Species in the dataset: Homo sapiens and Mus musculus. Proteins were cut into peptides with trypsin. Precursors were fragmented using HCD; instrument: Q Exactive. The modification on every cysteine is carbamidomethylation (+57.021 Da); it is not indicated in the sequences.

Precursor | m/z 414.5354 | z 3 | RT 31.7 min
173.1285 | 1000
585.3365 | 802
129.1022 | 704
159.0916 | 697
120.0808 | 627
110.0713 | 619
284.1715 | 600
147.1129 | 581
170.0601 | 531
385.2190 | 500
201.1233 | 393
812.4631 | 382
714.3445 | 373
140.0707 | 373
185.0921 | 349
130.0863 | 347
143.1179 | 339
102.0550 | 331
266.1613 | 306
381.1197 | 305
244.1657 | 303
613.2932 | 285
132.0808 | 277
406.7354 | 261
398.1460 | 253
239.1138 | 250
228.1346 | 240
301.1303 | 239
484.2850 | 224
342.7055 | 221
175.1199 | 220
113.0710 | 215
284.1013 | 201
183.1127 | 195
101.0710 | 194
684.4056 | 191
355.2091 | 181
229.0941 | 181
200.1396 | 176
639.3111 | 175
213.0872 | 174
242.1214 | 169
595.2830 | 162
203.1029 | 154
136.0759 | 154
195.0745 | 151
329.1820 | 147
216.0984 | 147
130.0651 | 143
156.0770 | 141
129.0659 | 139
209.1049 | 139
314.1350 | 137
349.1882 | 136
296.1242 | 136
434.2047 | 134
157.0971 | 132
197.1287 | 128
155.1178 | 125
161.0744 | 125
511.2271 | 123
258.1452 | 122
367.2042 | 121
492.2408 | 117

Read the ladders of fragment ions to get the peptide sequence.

The precursor ion at m/z 414.5354 carries charge 3+, so its neutral mass is 1240.584 Da.

y ions in order from the C-terminus, measured from water plus a proton (19.018):
y1 147.1129: +128.0951 = K
y2 284.1715: +137.0586 = H
y3 355.2091: +71.0376 = A
y5 613.2932: +258.0841 = tentatively E + E
y6 714.3445: +101.0513 = T
Mass difference, last y ion to MH+: 527.25 = a gap, not read here

From these steps alone: (527.25 Da)T(258.0841 Da)AHK.

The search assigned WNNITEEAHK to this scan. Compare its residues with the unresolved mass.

527.25 = WNNI (calculated 527.249)
258.0841 = EE (calculated 258.085)
The peptide's calculated mass is 1240.584 Da.

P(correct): 0.99
Peak assignments:
imm E: 102.0550
imm H: 110.0713
y1-H2O: 129.1022
y1-NH3: 130.0863
y1: 147.1129
imm W: 159.0916
y2-H2O: 266.1613
b2-NH3: 284.1013
y2: 284.1715
b2: 301.1303
int(NIT): 329.1820
y3: 355.2091
b3-NH3: 398.1460
b4-NH3: 511.2271
y5-H2O: 595.2830
y5: 613.2932
y6: 714.3445